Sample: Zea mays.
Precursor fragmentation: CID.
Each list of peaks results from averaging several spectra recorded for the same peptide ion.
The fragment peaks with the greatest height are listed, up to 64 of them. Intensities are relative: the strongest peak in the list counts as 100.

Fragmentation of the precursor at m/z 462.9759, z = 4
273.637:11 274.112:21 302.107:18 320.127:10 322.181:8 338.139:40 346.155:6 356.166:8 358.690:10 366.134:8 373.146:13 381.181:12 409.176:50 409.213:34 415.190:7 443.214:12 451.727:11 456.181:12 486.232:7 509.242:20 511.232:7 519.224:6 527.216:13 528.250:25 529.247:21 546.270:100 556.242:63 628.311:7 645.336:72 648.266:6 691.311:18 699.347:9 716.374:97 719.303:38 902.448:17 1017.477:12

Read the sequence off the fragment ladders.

The precursor ion (m/z 462.9759, charge 4+) has a neutral mass of 1847.874 Da.

y series, read from the C-terminus, beginning at water plus a proton (19.018):
y2 322.181: +303.163 = a gap (could be F + R, in either order)
y3 409.213: +87.032 = S
y4 546.270: +137.057 = H
y5 645.336: +99.066 = V
y6 716.374: +71.038 = A
y7 902.448: +186.074 = W
y8 1017.477: +115.029 = D
How far from the last y ion to MH+? 831.40 = unidentified residues

Beginning at a proton (1.007), read the b ions from the N-terminus:
b? 338.139: +337.132 = unidentified residues
b? 409.176: +71.037 = A
b? 556.242: +147.066 = F
b? 719.303: +163.061 = Y

The complement of y 1017.477 lies 113.11 from b 719.303: L/I

Combined: (337.132 Da)AFYLDWAVHS(303.163 Da). These steps give only the mass of each gap. L is written for L/I.

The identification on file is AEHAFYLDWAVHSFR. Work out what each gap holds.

- AEH: calculated 337.139, observed 337.132
- FR: calculated 303.170, observed 303.163
The peptide's calculated mass is 1847.874 Da.

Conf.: secure
Annotated peaks:
546.270 → y4
716.374 → y6
645.336 → y5
556.242 → b5
409.176 → b4
338.139 → b3
719.303 → b6
409.213 → y3
528.250 → a5
274.112 → internal-DW-CO
529.247 → y4-NH3
509.242 → y8++
691.311 → a6
302.107 → internal-DW
902.448 → y7
373.146 → internal-DWA
443.214 → y7-NH3++
381.181 → a4
1017.477 → y8
451.727 → y7++
273.637 → y4++
320.127 → b3-H2O
358.690 → y6++
699.347 → y6-NH3
356.166 → internal-HAF
322.181 → y2
486.232 → internal-LDWA
628.311 → y5-NH3
415.190 → internal-LDW
519.224 → internal-HAFY